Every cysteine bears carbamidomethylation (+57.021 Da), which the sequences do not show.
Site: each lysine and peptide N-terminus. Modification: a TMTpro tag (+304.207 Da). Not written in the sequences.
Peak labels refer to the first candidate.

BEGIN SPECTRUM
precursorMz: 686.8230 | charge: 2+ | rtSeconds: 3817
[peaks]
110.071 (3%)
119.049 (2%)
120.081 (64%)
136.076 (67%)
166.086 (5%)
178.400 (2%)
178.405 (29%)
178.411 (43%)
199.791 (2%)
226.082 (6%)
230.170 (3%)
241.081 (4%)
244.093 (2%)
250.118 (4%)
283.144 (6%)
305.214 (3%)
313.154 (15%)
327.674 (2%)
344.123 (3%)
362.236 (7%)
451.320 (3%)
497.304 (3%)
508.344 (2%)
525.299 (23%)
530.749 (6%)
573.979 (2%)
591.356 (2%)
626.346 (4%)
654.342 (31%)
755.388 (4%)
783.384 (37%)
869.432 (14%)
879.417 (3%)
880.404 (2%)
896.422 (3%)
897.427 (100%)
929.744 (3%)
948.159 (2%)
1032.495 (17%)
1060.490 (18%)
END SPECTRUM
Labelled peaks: 166.086 y1, 313.154 y2, 362.236 b1, 525.299 b2, 654.342 b3, 783.384 b4, 897.427 b5, 1060.490 b6, 879.417 b5-H2O, 880.404 b5-NH3, 497.304 a2, 626.346 a3, 755.388 a4, 869.432 a5, 1032.495 a6, 226.082 int EN-H2O, 244.093 int EN, 120.081 Imm-F, 136.076 Imm-Y, 305.214 whole tag
Ranking:
1) GYEENYFF (0.99)
Modifications: only the fixed ones | Precursor error: +0.5 ppm | Bonds covered: 7 of 7 | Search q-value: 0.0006 | Precursor neutral mass: 1371.631 Da

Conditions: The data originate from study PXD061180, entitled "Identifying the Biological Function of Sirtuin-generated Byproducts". Sample species: Homo sapiens. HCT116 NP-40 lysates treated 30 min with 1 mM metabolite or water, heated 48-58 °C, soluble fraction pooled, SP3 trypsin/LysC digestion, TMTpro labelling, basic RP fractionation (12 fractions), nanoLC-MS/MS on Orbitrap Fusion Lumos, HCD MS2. Sample details: strain: HCT116; material: cell lysate; extract: soluble fraction after 48-58 °C heat gradient; multiplexed treatments: water control, O-acetyl-ADP-ribose, ADP-ribose, nicotinamide, NAD, AMP (1 mM each). The proteins had been digested by trypsin. Tandem mass spectra were obtained on Orbitrap Fusion Lumos by means of HCD fragmentation.